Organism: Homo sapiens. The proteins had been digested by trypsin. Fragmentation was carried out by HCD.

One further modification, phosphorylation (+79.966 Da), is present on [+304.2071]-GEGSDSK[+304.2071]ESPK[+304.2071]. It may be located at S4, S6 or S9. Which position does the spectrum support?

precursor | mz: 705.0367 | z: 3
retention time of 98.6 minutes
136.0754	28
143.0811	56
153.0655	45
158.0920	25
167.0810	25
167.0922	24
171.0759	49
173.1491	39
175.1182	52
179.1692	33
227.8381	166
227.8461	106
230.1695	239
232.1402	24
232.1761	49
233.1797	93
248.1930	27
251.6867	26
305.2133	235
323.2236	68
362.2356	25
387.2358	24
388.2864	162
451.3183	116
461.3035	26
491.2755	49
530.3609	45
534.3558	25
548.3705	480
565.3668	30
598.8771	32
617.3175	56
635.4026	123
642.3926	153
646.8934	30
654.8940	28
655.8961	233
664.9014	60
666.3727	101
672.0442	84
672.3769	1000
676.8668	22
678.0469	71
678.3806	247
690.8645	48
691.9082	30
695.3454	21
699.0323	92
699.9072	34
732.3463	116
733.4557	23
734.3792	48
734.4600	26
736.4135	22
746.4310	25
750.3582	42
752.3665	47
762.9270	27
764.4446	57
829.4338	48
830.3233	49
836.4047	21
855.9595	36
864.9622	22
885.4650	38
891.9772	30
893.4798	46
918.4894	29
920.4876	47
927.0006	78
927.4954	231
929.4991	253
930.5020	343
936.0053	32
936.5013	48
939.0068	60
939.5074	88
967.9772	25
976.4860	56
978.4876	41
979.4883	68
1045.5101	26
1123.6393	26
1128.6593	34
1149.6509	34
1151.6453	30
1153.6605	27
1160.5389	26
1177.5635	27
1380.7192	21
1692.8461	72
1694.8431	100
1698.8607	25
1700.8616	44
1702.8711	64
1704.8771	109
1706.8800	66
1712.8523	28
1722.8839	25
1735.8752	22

The ion evidence from y6++ at 642.3926, y7++ at 699.9072 and b5 at 830.3233 matches a modified S4 and not a modification on S6. S4 fits y3 at 635.4026, y6++ at 642.3926 and y4 at 764.4446; the alternative, S9, fails to. Site: S4. Peptide: [+304.2071]-GEGS[+79.9663]DSK[+304.2071]ESPK[+304.2071].

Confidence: 0.99
Ions assigned: y1 (451.3183) | y2 (548.3705) | y3 (635.4026) | y4 (764.4446) | y5++ (598.8771) | y6++ (642.3926) | y7++ (699.9072) | b1 (362.2356) | b2 (491.2755) | b5 (830.3233) | y2-H2O (530.3609) | y4-H2O (746.4310) | y9-H3PO4++ (762.9270) | b4-H3PO4 (617.3175) | b5-H3PO4 (732.3463) | b8-H3PO4 (1380.7192) | b8-H3PO4++ (690.8645) | b9-H3PO4++ (734.3792) | prec-H3PO4+++ (672.3769) | prec-H2O+++ (699.0323) | int SK[+304.2071]ES (736.4135) | cleaved tag (305.2133)